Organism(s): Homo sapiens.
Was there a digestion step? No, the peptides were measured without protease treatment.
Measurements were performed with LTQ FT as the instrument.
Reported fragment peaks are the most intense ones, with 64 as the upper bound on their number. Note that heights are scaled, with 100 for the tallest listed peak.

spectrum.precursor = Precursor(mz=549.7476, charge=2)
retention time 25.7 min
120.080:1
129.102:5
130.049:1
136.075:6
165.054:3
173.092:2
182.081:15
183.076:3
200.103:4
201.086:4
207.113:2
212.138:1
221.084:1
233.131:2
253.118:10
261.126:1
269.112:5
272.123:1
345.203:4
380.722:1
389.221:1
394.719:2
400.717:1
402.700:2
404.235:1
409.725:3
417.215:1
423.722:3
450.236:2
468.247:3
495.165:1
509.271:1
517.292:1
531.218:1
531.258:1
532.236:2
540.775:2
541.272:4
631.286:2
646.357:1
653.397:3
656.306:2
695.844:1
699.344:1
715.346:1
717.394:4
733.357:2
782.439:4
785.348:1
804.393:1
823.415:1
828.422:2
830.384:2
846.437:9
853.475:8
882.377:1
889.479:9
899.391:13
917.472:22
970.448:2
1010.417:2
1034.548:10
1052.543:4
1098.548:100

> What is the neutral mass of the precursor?
It is 1097.481 Da, since (m/z − 1.00728) × 2 gives that value.

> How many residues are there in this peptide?
Its length is 10 residues.

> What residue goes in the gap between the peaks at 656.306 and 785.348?
For a gap of 129.042, the match is glutamate (E), with residue mass 129.043.

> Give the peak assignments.
y1: 182.08
y8: 899.39
Imm-Y: 136.08
y2: 269.11
b2: 200.10
b2-NH3: 183.08
y6: 656.31
b8: 830.38
y9-NH3: 1010.42
b7: 699.34
y7: 785.35

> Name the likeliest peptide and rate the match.
1) AQNEGKAMSY: 99%

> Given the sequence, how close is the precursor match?
With a calculated m/z of 549.7479, the error comes to -0.5 ppm.

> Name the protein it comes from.
Zinc finger protein 507 (ZNF507, Q8TCN5), residues 116 to 125.